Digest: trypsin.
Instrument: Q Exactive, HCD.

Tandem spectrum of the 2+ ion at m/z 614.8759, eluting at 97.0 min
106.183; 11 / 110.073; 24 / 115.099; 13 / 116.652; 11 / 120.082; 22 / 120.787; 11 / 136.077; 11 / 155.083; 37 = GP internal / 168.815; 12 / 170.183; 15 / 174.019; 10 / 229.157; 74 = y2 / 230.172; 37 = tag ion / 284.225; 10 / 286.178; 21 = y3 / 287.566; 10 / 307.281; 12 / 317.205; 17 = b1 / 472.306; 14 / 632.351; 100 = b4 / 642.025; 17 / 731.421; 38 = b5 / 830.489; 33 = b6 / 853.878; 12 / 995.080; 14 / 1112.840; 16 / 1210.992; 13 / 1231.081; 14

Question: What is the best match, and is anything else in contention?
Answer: [+229.1629]-SVTDVVIGPL
Reliability: firm

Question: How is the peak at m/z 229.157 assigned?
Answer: It is y2 at m/z 229.157: the last 2 residues (PL), charge 1+.

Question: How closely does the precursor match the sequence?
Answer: The deviation from the calculated m/z of 614.8711 is +7.7 ppm.

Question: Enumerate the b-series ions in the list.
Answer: b1, b4, b5 and b6.

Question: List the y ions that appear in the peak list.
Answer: y2 and y3.